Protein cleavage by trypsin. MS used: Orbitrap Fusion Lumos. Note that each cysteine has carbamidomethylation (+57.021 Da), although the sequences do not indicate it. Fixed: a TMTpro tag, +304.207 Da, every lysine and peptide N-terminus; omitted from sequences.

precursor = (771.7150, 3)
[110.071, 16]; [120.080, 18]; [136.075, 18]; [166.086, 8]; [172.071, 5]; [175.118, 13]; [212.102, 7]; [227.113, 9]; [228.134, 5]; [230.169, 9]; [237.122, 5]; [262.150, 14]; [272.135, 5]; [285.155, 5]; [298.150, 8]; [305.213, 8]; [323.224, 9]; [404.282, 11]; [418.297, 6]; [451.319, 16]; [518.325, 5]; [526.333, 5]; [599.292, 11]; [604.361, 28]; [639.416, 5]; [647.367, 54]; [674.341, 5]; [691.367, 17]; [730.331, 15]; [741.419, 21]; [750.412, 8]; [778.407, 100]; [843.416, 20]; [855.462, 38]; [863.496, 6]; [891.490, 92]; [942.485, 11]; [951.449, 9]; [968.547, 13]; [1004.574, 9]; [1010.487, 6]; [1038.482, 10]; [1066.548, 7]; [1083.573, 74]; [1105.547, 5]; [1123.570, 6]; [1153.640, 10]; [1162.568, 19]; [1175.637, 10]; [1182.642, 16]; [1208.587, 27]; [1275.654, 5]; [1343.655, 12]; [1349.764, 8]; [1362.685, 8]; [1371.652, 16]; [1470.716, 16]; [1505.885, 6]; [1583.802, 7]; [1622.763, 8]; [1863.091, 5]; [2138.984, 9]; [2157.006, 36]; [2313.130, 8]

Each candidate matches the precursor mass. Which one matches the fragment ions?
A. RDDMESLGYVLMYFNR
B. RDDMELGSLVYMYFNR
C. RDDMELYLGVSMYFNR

Selected: A, RDDMESLGYVLMYFNR. Matched ions (b and y): 17 for A, 11 for B and 9 for C.

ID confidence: 99%
Fragment matches: 175.118 y1 +R, 599.292 y4 +YFN, 730.331 y5 +M, 843.416 y6 +L, 942.485 y7 +V, 1105.547 y8 +Y, 1162.568 y9 +G, 1275.654 y10 +L, 1362.685 y11 +S, 1622.763 y13 +ME, 691.367 b3 +RDD, 951.449 b5 +ME, 1038.482 b6 +S, 1208.587 b8 +LG, 1371.652 b9 +Y, 1470.716 b10 +V, 1583.802 b11 +L, 272.135 y2-NH3, 674.341 b3-NH3, 1010.487 a6, 1343.655 a9, 2313.130 parent, 120.080 immonium F, 136.075 immonium Y, 305.213 cleaved tag